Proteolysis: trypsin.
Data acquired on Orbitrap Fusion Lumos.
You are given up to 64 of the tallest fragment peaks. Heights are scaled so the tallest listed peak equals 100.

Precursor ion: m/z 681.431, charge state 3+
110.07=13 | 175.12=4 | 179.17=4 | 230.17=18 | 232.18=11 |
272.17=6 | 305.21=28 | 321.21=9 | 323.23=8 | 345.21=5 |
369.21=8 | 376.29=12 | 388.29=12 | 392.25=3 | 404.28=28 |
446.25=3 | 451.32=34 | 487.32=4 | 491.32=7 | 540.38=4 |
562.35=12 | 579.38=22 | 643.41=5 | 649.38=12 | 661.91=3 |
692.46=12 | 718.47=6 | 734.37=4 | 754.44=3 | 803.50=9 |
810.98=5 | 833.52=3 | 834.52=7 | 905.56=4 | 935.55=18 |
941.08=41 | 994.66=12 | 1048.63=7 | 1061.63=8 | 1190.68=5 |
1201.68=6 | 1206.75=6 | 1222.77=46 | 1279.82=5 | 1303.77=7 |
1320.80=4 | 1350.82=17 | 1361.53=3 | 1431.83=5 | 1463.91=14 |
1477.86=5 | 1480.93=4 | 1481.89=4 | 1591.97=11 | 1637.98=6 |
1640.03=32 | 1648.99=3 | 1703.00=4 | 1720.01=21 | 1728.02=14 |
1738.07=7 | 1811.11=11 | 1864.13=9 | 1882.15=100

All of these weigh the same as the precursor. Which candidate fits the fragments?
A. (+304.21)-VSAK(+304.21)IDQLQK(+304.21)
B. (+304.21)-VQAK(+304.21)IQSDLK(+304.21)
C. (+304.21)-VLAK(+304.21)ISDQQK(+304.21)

Answer: A
b and y ions with a match: 14 for A, 3 for B and 5 for C.

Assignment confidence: 99%
What each peak is:
1222.77	b_6
451.32	y_1
404.28	b_1
305.21	whole tag
579.38	y_2
935.55	y_5
1350.82	b_7
1463.91	b_8
562.35	b_3
692.46	y_3
994.66	b_4
376.29	a_1
1591.97	b_9
803.50	y_4-NH3
1048.63	y_6
491.32	b_2
1480.93	y_7